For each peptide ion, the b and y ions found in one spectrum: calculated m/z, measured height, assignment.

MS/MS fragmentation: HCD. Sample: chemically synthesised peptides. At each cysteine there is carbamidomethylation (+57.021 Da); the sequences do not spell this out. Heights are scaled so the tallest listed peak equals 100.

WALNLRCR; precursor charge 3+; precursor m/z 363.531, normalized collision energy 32
175.119  13 [y1]
246.129  1 [y3^2+]
258.124  1 [b2]
302.671  6 [y4^2+]
335.150  12 [y2]
359.693  13 [y5^2+]
416.235  22 [y6^2+]
451.753  100 [y7^2+]
718.378  2 [y5]

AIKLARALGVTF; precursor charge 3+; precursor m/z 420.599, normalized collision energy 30
166.086  100 [y1]
185.128  11 [b2]
267.134  22 [y2]
313.223  3 [b3]
327.227  3 [b6^2+]
362.745  2 [b7^2+]
419.287  2 [b8^2+]
426.307  4 [b4]
447.798  17 [b9^2+]
497.332  12 [b10^2+]
547.856  4 [b11^2+]
653.446  8 [b6]
724.483  1 [b7]
837.567  2 [b8]
894.588  20 [b9]
993.657  9 [b10]

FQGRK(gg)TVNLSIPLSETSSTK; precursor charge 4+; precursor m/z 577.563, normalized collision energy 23
276.134  3 [b2]
370.177  6 [y7^2+]
415.895  4 [b10^3+]
422.225  3 [y4]
453.589  2 [b11^3+]
475.245  100 [y9^2+]
485.940  10 [b12^3+]
523.272  16 [y5]
531.787  2 [y10^2+]
552.646  2 [b14^3+]
579.823  7 [b9^2+]
623.339  41 [b10^2+]
652.315  13 [y6]
679.881  66 [b11^2+]
728.407  9 [b12^2+]
739.347  51 [y7]
784.949  9 [b13^2+]
852.431  9 [y8]
949.484  41 [y9]

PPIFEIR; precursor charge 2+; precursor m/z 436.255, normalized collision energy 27
175.119  5 [y1]
195.113  4 [b2]
288.203  26 [y2]
308.197  3 [b3]
387.729  86 [y6^2+]
417.246  5 [y3]
455.265  2 [b4]
564.314  49 [y4]
584.308  12 [b5]
677.398  31 [y5]
697.392  2 [b6]
774.451  100 [y6]

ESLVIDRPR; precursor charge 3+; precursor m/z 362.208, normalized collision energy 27
175.119  3 [y1]
214.640  24 [y3^2+]
272.154  9 [y4^2+]
328.696  93 [y5^2+]
378.230  100 [y6^2+]
428.273  3 [y3]
434.772  33 [y7^2+]
478.288  12 [y8^2+]
543.300  2 [y4]
656.384  2 [y5]

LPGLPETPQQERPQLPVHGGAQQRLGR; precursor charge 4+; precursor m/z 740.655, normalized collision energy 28
211.144  3 [b2]
268.166  22 [b3]
381.250  10 [b4]
751.409  9 [y20^3+]
785.091  9 [y21^3+]
807.453  1 [y15^2+]
828.106  3 [y22^3+]
860.456  100 [y23^3+]
898.151  3 [y24^3+]
917.158  12 [y25^3+]
949.509  1 [y26^3+]

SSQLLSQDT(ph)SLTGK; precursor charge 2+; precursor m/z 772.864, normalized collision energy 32
147.113  10 [y1]
175.071  7 [b2]
204.134  9 [y2]
303.130  72 [b3]
416.214  81 [b4]
465.202  28 [y8^2+]
529.298  23 [b5]
686.312  20 [y6]
801.339  21 [y7]
1016.430  100 [y9]
1129.514  41 [y10]

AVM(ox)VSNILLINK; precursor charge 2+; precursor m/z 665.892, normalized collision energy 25
147.113  8 [y1]
171.113  27 [b2]
261.156  63 [y2]
318.148  100 [b3]
374.240  42 [y3]
417.217  18 [b4]
487.324  42 [y4]
504.249  8 [b5]
580.839  85 [y10^2+]
600.408  33 [y5]
618.292  3 [b6]
630.373  11 [y11^2+]
713.492  11 [y6]
731.376  15 [b7]
827.535  26 [y7]
844.460  14 [b8]
914.567  98 [y8]
957.544  13 [b9]
1013.635  80 [y9]
1070.628  9 [b10]
1160.671  33 [y10]

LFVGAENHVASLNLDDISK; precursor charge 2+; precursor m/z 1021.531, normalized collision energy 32
147.113  26 [y1]
234.145  100 [y2]
261.160  84 [b2]
347.229  39 [y3]
360.228  9 [b3]
417.250  6 [b4]
462.256  45 [y4]
488.287  5 [b5]
577.283  32 [y5]
617.329  8 [b6]
656.349  6 [y12^2+]
676.852  8 [b13^2+]
690.367  17 [y6]
713.370  9 [y13^2+]
731.372  5 [b7]
777.892  4 [y14^2+]
790.907  3 [b15^2+]
804.410  31 [y7]
813.410  5 [y15^2+]
841.921  30 [y16^2+]
848.420  10 [b16^2+]
868.431  52 [b8]
891.455  35 [y17^2+]
917.494  13 [y8]
964.989  12 [y18^2+]
967.500  52 [b9]
1004.526  43 [y9]
1038.537  35 [b10]
1075.563  82 [y10]
1125.569  13 [b11]
1174.631  38 [y11]
1238.653  10 [b12]
1311.690  19 [y12]
1352.696  14 [b13]
1425.733  18 [y13]
1465.780  6 [b14]
1554.776  9 [y14]
1580.807  8 [b15]
1625.813  3 [y15]
1682.834  13 [y16]
1695.834  21 [b16]
1808.918  6 [b17]

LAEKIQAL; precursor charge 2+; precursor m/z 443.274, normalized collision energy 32
132.102  100 [y1]
185.128  82 [b2]
203.139  43 [y2]
286.692  2 [y5^2+]
314.171  24 [b3]
331.198  35 [y3]
377.727  2 [b7^2+]
386.732  2 [y7^2+]
442.266  92 [b4]
444.282  12 [y4]
555.350  28 [b5]
572.377  43 [y5]
683.409  38 [b6]
701.419  72 [y6]
754.446  27 [b7]
772.456  82 [y7]

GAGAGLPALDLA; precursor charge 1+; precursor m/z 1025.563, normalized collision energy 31
186.087  2 [b3]
203.139  5 [y2]
314.146  14 [b5]
427.230  16 [b6]
431.250  5 [y4]
524.283  3 [b7]
595.320  11 [b8]
599.340  100 [y6]
708.404  7 [b9]
712.424  3 [y7]
823.431  7 [b10]
936.515  3 [b11]

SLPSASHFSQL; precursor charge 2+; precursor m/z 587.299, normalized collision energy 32
132.102  10 [y1]
201.123  22 [b2]
260.160  7 [y2]
298.176  2 [b3]
347.193  6 [y3]
487.241  100 [y9^2+]
494.261  4 [y4]
631.320  8 [y5]
680.336  1 [b7]
718.352  9 [y6]
789.389  15 [y7]
876.421  38 [y8]
973.474  69 [y9]
1042.495  1 [b10]

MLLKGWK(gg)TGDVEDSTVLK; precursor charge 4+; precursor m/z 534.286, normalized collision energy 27
147.113  28 [y1]
245.132  32 [b2]
260.197  25 [y2]
359.265  15 [y3]
445.745  5 [y8^2+]
460.313  12 [y4]
469.244  5 [y12^3+]
536.802  13 [b8^2+]
547.345  32 [y5]
582.293  6 [y11^2+]
622.826  29 [b10^2+]
630.670  13 [y16^3+]
662.372  100 [y6]
668.365  30 [y17^3+]
672.361  30 [b11^2+]
703.362  9 [y12^2+]
729.412  15 [b6]
791.415  56 [y7]
888.960  7 [y15^2+]
890.483  11 [y8]
1163.579  5 [y11]